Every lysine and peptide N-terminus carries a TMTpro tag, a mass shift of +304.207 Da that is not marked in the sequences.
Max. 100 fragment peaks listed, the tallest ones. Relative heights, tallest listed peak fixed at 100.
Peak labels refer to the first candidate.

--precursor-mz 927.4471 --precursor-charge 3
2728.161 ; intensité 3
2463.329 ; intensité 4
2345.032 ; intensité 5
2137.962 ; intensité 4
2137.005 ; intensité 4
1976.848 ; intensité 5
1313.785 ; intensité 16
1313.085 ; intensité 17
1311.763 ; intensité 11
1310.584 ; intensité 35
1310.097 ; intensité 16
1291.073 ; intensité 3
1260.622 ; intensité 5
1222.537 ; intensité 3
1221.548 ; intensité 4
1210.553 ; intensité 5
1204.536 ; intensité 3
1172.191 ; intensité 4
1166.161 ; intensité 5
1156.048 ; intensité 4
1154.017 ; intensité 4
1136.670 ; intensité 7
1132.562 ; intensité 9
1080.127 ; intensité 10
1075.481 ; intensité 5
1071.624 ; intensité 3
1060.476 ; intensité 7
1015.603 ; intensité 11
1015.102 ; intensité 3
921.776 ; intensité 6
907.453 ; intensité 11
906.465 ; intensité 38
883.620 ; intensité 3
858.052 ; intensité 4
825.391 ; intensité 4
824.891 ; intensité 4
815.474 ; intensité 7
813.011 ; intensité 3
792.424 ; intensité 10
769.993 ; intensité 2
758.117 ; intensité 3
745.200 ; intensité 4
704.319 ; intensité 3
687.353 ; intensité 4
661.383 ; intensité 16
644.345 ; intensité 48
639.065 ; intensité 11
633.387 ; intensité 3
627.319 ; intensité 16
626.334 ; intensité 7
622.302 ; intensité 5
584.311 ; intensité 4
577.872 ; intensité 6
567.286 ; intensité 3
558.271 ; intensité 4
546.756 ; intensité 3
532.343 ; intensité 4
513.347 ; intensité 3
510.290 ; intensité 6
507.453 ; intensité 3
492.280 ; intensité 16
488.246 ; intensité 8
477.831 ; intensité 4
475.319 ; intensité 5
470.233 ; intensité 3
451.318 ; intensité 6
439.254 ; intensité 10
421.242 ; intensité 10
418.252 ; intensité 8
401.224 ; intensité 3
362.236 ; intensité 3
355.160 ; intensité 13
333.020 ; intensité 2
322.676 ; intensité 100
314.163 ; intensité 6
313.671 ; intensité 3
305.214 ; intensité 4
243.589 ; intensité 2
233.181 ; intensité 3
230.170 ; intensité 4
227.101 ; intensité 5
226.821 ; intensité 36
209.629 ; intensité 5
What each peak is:
418.252: y3
209.629: y3^2+
644.345: y5
322.676: y5^2+
546.756: y9^2+
1221.548: y10
704.319: y11^2+
824.891: y13^2+
1060.476: y17^2+
362.236: b1
475.319: b2
532.343: b3
661.383: b4
792.424: b5
906.465: b6
1132.562: b8
1260.622: b9
2137.005: b16
401.224: y3-17
626.334: y5-18
627.319: y5-17
313.671: y5-18^2+
314.163: y5-17^2+
1075.481: y9-17
633.387: a4
921.776: p-17^3+
227.101: int. PE
355.160: int. PEQ
470.233: int. PESR
305.214: whole tag
825.391: y13^2+ M+1
Candidate: GLGEMNPEQLWETTMDPESRR
Certainty: 0.99
PTMs: only the fixed ones
Intensity explained: 49%
Backbone bonds with an ion: 13 of 20
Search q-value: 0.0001
Precursor neutral mass: 2779.319 Da
Residues whose order the peaks leave open: P7-E8, T13-D16, P17-E18, S19-R21

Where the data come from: Proteins were digested with trypsin. The peptides were measured on Orbitrap Fusion Lumos.